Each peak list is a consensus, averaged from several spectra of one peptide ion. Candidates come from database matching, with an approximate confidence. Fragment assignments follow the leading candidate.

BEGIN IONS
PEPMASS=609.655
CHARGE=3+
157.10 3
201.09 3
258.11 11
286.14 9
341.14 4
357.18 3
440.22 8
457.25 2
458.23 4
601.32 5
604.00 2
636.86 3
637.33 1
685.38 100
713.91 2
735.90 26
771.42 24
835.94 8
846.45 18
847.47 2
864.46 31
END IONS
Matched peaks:
157.10,b2
201.09,int EA
258.11,int GEA
286.14,b3
357.18,b4
440.22,b5-H2O
458.23,b5
601.32,y12++
604.00,precursor-NH3+++
636.86,y13++
685.38,y14++
735.90,y15++
771.42,y16++
835.94,y17++
846.45,y8
847.47,y8 13C
864.46,y18++
Putative peptide: VGEATPAAAGRPSAGPVYR (90%)
PTMs: none
Calculated mass: 1825.9435 Da
Share of listed intensity explained: 97%
Backbone bonds with an ion: 8 of 18
Stretches of unproven order: A8-R11, P12-R19

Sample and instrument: The sample was sourced from Zea mays. The method of fragmentation was CID.